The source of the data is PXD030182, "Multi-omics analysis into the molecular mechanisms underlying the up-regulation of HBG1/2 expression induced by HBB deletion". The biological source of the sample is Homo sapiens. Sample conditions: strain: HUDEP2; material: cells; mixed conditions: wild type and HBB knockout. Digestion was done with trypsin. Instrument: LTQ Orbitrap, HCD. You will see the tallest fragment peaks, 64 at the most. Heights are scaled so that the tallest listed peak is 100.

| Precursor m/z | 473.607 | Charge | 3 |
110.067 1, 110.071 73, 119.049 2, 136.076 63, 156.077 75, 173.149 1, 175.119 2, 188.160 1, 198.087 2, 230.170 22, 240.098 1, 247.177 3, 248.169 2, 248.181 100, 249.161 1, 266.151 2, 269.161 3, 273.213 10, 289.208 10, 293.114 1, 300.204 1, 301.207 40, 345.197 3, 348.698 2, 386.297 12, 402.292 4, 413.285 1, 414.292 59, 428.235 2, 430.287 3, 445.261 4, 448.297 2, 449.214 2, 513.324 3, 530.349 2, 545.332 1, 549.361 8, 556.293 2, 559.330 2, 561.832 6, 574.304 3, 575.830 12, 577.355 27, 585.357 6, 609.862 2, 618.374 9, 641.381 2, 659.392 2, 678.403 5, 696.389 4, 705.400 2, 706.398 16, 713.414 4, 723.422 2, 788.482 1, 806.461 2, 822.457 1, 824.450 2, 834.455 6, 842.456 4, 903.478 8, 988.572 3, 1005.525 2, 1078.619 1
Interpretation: none found
Observed mass: 1417.799 Da